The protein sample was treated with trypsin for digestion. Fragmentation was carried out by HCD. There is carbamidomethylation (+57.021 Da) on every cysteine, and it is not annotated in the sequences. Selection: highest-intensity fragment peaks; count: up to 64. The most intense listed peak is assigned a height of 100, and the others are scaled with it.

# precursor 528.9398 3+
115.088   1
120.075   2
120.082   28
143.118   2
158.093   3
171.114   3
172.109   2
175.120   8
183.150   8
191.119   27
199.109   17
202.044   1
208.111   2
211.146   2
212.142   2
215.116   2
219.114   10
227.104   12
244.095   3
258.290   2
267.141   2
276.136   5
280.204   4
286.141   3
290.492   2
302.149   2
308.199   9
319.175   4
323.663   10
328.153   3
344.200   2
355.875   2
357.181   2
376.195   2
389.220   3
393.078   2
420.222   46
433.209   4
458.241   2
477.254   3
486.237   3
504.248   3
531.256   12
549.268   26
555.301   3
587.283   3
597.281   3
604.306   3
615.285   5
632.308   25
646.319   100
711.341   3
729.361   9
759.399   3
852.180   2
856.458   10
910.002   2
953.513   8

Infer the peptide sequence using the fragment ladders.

From precursor m/z 528.9398 and charge 3+, the neutral mass comes to 1583.798 Da.

The y series is read from the C-terminus and starts from water plus a proton (19.018):
y1 175.120: +156.102 = R
y3 319.175: +144.055 = a gap that may be G + S (this step gives no order)
y4 420.222: +101.047 = T
y5 549.268: +129.046 = E
y6 646.319: +97.051 = P
y7 759.399: +113.080 = L/I
y8 856.458: +97.059 = P
y9 953.513: +97.055 = P
The whole peptide (MH+) lies 631.29 above the last y ion, matching a gap that this step does not resolve

Series: b; read from: N-terminus; start: a proton (1.007):
b2 219.114: +218.107 = a gap that may be A + F (this step gives no order)
b3 276.136: +57.022 = G
b4 389.220: +113.084 = L/I
b5 504.248: +115.028 = D
b6 632.308: +128.060 = Q
b7 729.361: +97.053 = P

That gives <218.107>GLDQPPLPET<144.055>R; these steps do not settle the rest. L stands for leucine or isoleucine, which have the same mass.

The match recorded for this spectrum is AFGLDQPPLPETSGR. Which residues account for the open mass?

Gap 218.107 -> AF (218.106)
Gap 144.055 -> SG (144.053)
The whole peptide comes to 1583.794 Da, against 1583.798 measured.

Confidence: 0.99
Peak annotations: 646.319 [y6]; 420.222 [y4]; 120.082 [imm(F)]; 191.119 [a2]; 549.268 [y5]; 632.308 [b6]; 199.109 [internal PE-CO]; 531.256 [y5-H2O]; 227.104 [internal PE]; 323.663 [y6++]; 219.114 [b2]; 856.458 [y8]; 308.199 [internal PPL]; 729.361 [b7]; 175.120 [y1]; 183.150 [internal PL-CO]; 953.513 [y9]; 615.285 [b6-NH3]; 276.136 [b3]; 433.209 [internal FGLD]; 319.175 [y3]; 244.095 [internal DQ]; 158.093 [y1-NH3]; 477.254 [y9++]; 389.220 [b4]; 171.114 [internal GL]; 504.248 [b5]; 486.237 [b5-H2O]; 328.153 [internal PET]; 286.141 [internal GLD]; 759.399 [y7]; 357.181 [internal LDQ]; 302.149 [y3-NH3]; 143.118 [internal GL-CO]; 215.116 [y2-NH3]; 211.146 [internal PL]